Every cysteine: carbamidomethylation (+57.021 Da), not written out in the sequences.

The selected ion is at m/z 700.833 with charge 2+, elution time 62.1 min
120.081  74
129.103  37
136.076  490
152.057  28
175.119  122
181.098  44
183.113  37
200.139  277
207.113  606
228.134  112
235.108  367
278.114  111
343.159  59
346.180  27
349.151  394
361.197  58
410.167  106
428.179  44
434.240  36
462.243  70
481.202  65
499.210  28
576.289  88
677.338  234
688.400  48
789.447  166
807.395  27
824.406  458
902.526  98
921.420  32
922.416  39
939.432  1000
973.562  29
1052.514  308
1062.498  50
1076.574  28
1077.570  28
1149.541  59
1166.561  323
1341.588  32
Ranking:
1. AYNIDFTNTWR (0.99)
Chemical formula: C64H89N17O19
Monoisotopic mass: 1399.6521 Da
Share of listed intensity explained: 67%
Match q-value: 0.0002
Protein: pectinesterase (AO090020000404, Q2U4C1)
Position in protein: 161-171
Peak assignments:
120.081  74 <imm(F)>
129.103  37 <?>
136.076  490 <imm(Y)>
152.057  28 <?>
175.119  122 <y(1)>
181.098  44 <?>
183.113  37 <?>
200.139  277 <int. NI-CO>
207.113  606 <a(2)>
228.134  112 <int. NI>
235.108  367 <b(2)>
278.114  111 <int. YN>
343.159  59 <int. NID>
346.180  27 <?>
349.151  394 <b(3)>
361.197  58 <y(2)>
410.167  106 <?>
428.179  44 <?>
434.240  36 <?>
462.243  70 <?>
481.202  65 <?>
499.210  28 <?>
576.289  88 <y(4)>
677.338  234 <y(5)>
688.400  48 <?>
789.447  166 <?>
807.395  27 <?>
824.406  458 <y(6)>
902.526  98 <?>
921.420  32 <b(8)-H2O>
922.416  39 <?>
939.432  1000 <?>
973.562  29 <?>
1052.514  308 <y(8)>
1062.498  50 <?>
1076.574  28 <?>
1077.570  28 <?>
1149.541  59 <y(9)-NH3>
1166.561  323 <y(9)>
1341.588  32 <?>

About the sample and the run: Organisms in this study: Lathyrus oleraceus and Aspergillus oryzae RIB40. Experimental condition: material: aqueous extract of colonized pea; time: 7 days; medium: whole yellow pea (solid-state fermentation). Proteins were digested with trypsin. Source instrument: Orbitrap Exploris 480.